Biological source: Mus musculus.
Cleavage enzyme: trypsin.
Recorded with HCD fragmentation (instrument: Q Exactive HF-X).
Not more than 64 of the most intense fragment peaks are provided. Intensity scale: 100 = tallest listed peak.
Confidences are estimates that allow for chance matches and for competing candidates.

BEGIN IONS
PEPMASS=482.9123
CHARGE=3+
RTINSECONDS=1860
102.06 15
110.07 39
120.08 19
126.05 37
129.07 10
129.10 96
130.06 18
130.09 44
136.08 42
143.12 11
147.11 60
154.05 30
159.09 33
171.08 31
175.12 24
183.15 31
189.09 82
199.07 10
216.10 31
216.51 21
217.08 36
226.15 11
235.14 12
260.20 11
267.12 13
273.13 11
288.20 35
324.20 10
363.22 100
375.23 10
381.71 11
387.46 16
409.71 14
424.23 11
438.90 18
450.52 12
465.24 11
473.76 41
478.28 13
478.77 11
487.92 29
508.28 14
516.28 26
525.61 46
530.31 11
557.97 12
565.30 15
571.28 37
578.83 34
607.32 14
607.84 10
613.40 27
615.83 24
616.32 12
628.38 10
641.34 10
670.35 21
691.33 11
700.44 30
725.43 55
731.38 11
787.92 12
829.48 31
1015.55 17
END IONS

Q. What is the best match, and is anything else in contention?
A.
  SETNWESPKQIK, almost certain

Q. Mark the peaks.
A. y1-H2O (129.10), a2 (189.09), y1 (147.11), y1-NH3 (130.09), b2 (217.08), W immonium (159.09), y7 (829.48), y6 (700.44), y5 (613.40), y10^2+ (615.83), y8 (1015.55), y9^2+ (565.30), E immonium (102.06), y10-NH3^2+ (607.32), y8^2+ (508.28), y2 (260.20), b2-H2O (199.07)

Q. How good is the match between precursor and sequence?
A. That is an error of 0.0 ppm, since the calculated m/z is 482.9123.